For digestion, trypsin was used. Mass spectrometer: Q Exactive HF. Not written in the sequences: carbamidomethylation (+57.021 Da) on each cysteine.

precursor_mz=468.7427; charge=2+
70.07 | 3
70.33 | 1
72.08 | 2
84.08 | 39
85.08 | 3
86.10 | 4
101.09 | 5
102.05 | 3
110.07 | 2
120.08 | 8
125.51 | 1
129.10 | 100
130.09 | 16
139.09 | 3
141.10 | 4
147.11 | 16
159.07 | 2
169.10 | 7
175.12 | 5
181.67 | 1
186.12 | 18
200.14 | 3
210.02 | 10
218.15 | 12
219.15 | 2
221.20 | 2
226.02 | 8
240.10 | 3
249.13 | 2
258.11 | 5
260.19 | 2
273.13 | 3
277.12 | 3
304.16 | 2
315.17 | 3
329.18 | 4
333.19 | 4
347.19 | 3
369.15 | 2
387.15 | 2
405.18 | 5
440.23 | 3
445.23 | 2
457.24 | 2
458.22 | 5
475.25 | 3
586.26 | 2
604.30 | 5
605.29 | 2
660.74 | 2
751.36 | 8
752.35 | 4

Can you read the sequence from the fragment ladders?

Taking the precursor at m/z 468.7427 with its charge of 2+, we get a neutral mass of 935.471 Da.

y fragments, read from the C-terminus, starting with one water and one proton (19.018):
y1 147.11: +128.09 = K
y2 218.15: +71.04 = A
y3 347.19: +129.04 = E
y4 475.25: +128.06 = Q
y5 604.30: +129.05 = E
y6 751.36: +147.06 = F
Subtract the last y ion from the whole peptide (MH+): 185.12 = a gap that fits G + K (order open)

Beginning at a proton (1.007), read the b ions from the N-terminus:
b2 186.12: +185.11 = a gap that fits G + K (order open)
b3 333.19: +147.07 = F

Partial sequence: [gap 185.11]FEQEAK.

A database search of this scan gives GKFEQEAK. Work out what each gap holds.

185.11 = GK (calculated 185.116)
Total: 935.471 Da calculated, 935.471 Da from the precursor.

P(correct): 99%
Labelled peaks: 147.11 [y1 +K]; 218.15 [y2 +A]; 347.19 [y3 +E]; 475.25 [y4 +Q]; 604.30 [y5 +E]; 751.36 [y6 +F]; 440.23 [y7 2+ +K]; 186.12 [b2 +GK]; 333.19 [b3 +F]; 129.10 [y1-H2O]; 200.14 [y2-H2O]; 329.18 [y3-H2O]; 457.24 [y4-H2O]; 458.22 [y4-NH3]; 169.10 [b2-NH3]; 387.15 [int EQE]; 405.18 [int FEQ]; 102.05 [imm E]; 120.08 [imm F]